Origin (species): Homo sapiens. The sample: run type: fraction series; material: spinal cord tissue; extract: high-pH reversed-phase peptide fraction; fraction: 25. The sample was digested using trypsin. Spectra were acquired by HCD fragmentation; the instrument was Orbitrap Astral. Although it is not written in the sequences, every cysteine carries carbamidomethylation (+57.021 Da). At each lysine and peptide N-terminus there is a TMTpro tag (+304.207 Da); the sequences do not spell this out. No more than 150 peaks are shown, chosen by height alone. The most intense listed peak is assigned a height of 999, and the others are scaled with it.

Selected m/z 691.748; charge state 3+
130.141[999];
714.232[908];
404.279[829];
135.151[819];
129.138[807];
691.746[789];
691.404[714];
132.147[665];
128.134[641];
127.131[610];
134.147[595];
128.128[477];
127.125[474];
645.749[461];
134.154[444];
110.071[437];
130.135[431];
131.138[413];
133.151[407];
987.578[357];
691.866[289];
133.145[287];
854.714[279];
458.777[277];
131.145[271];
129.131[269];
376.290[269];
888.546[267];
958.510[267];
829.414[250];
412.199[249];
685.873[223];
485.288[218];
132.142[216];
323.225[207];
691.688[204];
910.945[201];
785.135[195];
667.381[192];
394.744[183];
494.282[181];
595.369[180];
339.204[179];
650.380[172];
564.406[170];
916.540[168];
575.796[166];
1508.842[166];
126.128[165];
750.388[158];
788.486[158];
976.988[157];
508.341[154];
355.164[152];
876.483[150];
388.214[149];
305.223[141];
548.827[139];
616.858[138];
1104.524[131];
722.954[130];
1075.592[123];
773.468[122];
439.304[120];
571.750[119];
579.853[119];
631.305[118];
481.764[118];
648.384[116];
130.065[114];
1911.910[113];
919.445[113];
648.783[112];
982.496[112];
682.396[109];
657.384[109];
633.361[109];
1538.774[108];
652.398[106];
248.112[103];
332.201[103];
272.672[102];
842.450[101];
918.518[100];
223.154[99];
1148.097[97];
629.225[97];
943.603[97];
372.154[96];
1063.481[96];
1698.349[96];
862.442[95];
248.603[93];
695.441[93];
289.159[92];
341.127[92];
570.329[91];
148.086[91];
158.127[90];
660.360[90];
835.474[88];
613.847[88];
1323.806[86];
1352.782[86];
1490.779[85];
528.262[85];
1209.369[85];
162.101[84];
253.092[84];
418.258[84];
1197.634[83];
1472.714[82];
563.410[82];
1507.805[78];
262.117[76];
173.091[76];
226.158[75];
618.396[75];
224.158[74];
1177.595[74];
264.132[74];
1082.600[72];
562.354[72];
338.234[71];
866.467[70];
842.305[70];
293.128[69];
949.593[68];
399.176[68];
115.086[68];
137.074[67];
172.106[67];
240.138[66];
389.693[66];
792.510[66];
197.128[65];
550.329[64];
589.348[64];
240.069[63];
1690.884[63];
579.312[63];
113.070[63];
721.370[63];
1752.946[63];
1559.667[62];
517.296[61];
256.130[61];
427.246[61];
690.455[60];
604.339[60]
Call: VPSSLQAHLQLSGK
Assignment confidence: fairly high
Mods: only the fixed ones; Molecular formula: C80[13C]14H159N21[15N]4O26; From protein: Protein FAM185A (FAM185A, Q8N0U4); Residues the ladder does not order: P2-L5, L9-L11, G13-K14
Labelled peaks:
110.07  H immonium
126.13  tag reporter
127.13  tag reporter
127.13  tag reporter
128.13  tag reporter
128.13  tag reporter
129.13  tag reporter
129.14  tag reporter
130.14  tag reporter
130.14  tag reporter
131.14  tag reporter
131.15  tag reporter
132.14  tag reporter
132.15  tag reporter
133.15  tag reporter
133.15  tag reporter
134.15  tag reporter
134.15  tag reporter
135.15  tag reporter
376.29  a(1)
404.28  b(1)
508.34  y(2)
595.37  y(3)
657.38  b(4)-H2O
691.75  precursor^3
788.49  b(5)
835.47  y(13)^2
888.55  a(6)
916.54  b(6)
949.59  y(6)
987.58  b(7)